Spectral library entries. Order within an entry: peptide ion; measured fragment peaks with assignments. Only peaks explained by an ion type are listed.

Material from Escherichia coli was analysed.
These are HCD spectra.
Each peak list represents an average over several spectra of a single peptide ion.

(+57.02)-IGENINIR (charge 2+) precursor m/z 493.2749
84.046 3 imm. E-H2O,
86.098 28 imm. L/I,
87.057 1 imm. N,
102.056 2 imm. E,
143.118 100 a1+,
158.093 1 y1-NH3+,
171.113 2 b1+,
175.120 12 y1+,
200.140 6 a2+,
228.135 10 b2+,
288.204 2 y2+,
301.116 2 int GEN,
357.178 1 b3+,
385.221 2 y3-NH3+,
402.247 6 y3+,
471.221 2 b4+,
515.332 4 y4+,
612.352 1 y5-NH3+,
629.375 12 y5+,
698.356 5 b6+,
740.405 1 y6-H2O+,
741.393 1 y6-NH3+,
758.419 12 y6+,
797.430 1 y7-H2O+,
798.414 2 y7-NH3+,
815.438 47 y7+
Match probability: 99%

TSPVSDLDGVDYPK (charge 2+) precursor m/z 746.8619
129.102 13 y1-H2O+,
130.086 5 y1-NH3+,
136.076 13 imm. Y,
147.113 14 y1+,
157.097 3 int GV,
161.092 18 a2+,
169.133 100 int PV-CO,
171.076 2 b2-H2O+,
185.092 4 int SP,
187.107 4 int VS,
189.087 10 b2+,
197.128 43 int PV,
226.155 8 y2-H2O+,
244.165 44 y2+,
268.129 13 b3-H2O+,
286.139 7 b3+,
357.213 6 a4+,
385.208 3 b4+,
387.150 3 int DGVD,
399.187 16 int PVSD,
407.229 24 y3+,
512.272 3 int PVSDL,
522.255 11 y4+,
627.298 6 int PVSDLD,
652.822 13 y12++,
678.346 21 y6+,
793.373 16 y7+,
906.456 14 y8+,
1021.485 12 y9+,
1090.502 3 y10-H2O+,
1108.516 71 y10+,
1207.583 15 y11+,
1304.637 10 y12+
Match probability: 99%

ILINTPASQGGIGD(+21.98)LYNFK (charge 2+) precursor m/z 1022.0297
101.071 6 imm. Q,
120.081 29 imm. F,
129.102 28 y1-H2O+,
130.087 17 y1-NH3+,
136.076 32 imm. Y,
147.113 33 y1+,
169.098 7 int PA,
199.181 87 a2+,
227.176 100 b2+,
278.114 7 int YN,
294.181 34 y2+,
311.172 11 int INT-H2O,
329.182 17 int INT,
340.260 8 b3+,
341.219 9 int LIN,
391.198 13 y3-NH3+,
408.225 19 y3+,
442.268 7 int LINT,
571.289 8 y4+,
684.374 7 y5+,
744.862 6 y14++,
1105.531 11 y10+,
1320.628 9 y12+,
1342.658 6 b14-NH3+,
1359.690 41 b14+,
1391.669 7 y13+,
1470.719 6 y14-H2O+,
1471.698 11 y14-NH3+,
1488.710 57 y14+,
1589.774 8 y15+,
1703.801 19 y16+,
1721.900 6 a17+,
1749.901 6 b17+,
1816.903 7 y17+
Match probability: 99%